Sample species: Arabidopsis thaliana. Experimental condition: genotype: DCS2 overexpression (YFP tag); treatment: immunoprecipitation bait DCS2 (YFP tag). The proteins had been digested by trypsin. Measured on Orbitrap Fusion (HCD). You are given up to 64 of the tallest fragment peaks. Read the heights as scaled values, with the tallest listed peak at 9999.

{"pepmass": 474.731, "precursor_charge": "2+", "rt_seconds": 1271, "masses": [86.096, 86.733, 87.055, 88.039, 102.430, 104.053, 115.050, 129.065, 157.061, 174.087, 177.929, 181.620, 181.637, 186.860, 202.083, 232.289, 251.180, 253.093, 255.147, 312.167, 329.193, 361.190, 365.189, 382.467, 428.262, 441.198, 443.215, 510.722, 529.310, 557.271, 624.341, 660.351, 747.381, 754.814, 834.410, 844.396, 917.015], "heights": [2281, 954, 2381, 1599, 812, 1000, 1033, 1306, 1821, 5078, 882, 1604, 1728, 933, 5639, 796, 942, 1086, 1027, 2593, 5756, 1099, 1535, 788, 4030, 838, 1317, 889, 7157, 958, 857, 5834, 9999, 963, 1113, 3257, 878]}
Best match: NSSMTVGPR
Certainty: 0.99
Elemental formula: C37H65N13O14S
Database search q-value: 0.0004
Precursor neutral mass: 947.447 Da
Order not fixed by the main ion series: G7-R9
Assignments: 747.38 y7; 529.31 y5; 660.35 y6; 329.19 y3; 202.08 b2; 174.09 a2; 428.26 y4; 312.17 y3-NH3; 87.06 a1; 365.19 y7-H2O++; 834.41 y8; 255.15 y2-NH3; 104.05 immonium M